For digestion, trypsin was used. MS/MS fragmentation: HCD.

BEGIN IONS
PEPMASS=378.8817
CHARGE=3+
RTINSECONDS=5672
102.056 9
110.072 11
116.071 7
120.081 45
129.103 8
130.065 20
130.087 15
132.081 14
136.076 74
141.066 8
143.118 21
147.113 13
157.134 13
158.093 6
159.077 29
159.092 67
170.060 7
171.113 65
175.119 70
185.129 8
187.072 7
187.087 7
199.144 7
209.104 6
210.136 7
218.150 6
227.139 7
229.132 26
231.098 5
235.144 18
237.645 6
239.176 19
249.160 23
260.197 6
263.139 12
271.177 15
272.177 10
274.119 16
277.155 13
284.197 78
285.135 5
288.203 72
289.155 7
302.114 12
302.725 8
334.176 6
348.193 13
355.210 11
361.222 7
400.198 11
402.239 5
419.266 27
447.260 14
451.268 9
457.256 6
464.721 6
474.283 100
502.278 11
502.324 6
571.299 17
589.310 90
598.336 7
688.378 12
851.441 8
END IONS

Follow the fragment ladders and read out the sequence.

Since the precursor at m/z 378.8817 has charge 3+, its neutral mass is 1133.623 Da.

y series | from C-terminus | start H2O + H+ (19.018):
y1 175.119: +156.101 = R
y2 288.203: +113.084 = L/I
y3 474.283: +186.080 = W
y4 589.310: +115.027 = D
y5 688.378: +99.068 = V
y6 851.441: +163.063 = Y
The gap from the last y ion to the whole peptide (MH+) is 283.19, which corresponds to a stretch of undetermined residues

b ions read from the N-terminal end; the starting point is a proton (1.007):
b2 171.113: +170.106 = a gap that could be A + V, or G + L/I
b3 284.197: +113.084 = L/I
b4 447.260: +163.063 = Y

Combined: {170.106}LYVDWLR. These steps give only the mass of each gap. Read L as L or I.

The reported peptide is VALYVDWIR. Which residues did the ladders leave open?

- VA: calculated 170.106, observed 170.106
Its calculated mass is 1133.623 Da, and the precursor gives 1133.623.

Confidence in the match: confident, 99%
What each peak is: y1 at 175.119; y2 at 288.203; y3 at 474.283; y3^2 at 237.645; y4 at 589.310; y5 at 688.378; y6 at 851.441; b2 at 171.113; b3 at 284.197; b4 at 447.260; y1-17 at 158.093; y2-17 at 271.177; y3-17 at 457.256; y3-17^2 at 229.132; y4-18 at 571.299; a2 at 143.118; a4 at 419.266; int. AL-28 at 157.134; int. AL at 185.129; int. YV-28 at 235.144; int. LY-28 at 249.160; int. YV at 263.139; int. DW-28 at 274.119; int. LY at 277.155; int. DW at 302.114; int. ALY at 348.193; Imm-Y at 136.076; Imm-W at 159.092